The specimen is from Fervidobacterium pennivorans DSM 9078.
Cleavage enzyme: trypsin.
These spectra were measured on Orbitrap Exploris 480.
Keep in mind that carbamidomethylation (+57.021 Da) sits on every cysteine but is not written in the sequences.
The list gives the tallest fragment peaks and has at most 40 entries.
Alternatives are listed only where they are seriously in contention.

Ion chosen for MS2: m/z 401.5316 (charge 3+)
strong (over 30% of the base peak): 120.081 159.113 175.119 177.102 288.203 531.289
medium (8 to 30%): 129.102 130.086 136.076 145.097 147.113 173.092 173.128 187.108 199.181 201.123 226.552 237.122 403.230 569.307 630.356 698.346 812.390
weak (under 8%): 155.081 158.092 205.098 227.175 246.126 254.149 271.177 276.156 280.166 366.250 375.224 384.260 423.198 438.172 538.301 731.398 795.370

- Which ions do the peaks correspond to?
  - 120.081: imm. F
- 129.102: y1-H2O+
- 130.086: y1-NH3+
- 147.113: y1+
- 159.113: a2+
- 187.108: b2+
- 276.156: y2+
- 375.224: y3+
- 423.198: int EGHV
- 438.172: int NEGH
- 569.307: y5+
- 698.346: y6+
- 795.370: y7-NH3+
- 812.390: y7+

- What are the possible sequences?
  SVGFNEGHVEK
Est. probability: 0.99

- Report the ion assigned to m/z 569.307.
  It is y5+ at m/z 569.307: the last 5 residues (GHVEK), charge 1+.

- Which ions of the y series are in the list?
  y1, y2, y3, y5, y6 and y7.

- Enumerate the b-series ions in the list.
  b2.